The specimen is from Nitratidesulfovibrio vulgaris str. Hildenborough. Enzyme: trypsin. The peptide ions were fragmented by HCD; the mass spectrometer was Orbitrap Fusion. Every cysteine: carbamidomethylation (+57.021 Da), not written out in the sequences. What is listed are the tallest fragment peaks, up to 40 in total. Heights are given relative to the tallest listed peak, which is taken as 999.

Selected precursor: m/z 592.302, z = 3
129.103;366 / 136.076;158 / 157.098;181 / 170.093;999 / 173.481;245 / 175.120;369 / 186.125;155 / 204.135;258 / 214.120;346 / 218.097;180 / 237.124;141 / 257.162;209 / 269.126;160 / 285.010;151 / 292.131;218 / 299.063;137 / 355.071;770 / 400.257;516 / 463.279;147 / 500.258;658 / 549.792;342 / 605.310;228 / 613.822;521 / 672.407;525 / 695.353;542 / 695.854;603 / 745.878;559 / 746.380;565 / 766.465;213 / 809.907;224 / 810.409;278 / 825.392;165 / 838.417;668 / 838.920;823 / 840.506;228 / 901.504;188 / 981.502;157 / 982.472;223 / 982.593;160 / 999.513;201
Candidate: VGGATYQVPMEVRPDR, 99%
Mods: none; Molecular formula: C76H123N23O24S; Matched intensity: 59%; Bonds covered: 9 of 15; Observed mass: 1773.884 Da; Stretches of unproven order: P9-D15
What each peak is:
mz,ion
129.10,a2
136.08,imm(Y)
157.10,b2
175.12,y1
186.13,a3
214.12,b3
292.13,int(YQ)
500.26,y8(2+)
549.79,y9(2+)
605.31,y10-NH3(2+)
613.82,y10(2+)
695.35,y11(2+)
695.85,y11(2+) M+1
745.88,y12(2+)
746.38,y12(2+) M+1
809.91,y14(2+)
810.41,y14(2+) M+1
838.42,y15(2+)
838.92,y15(2+) M+1
981.50,y8-H2O
999.51,y8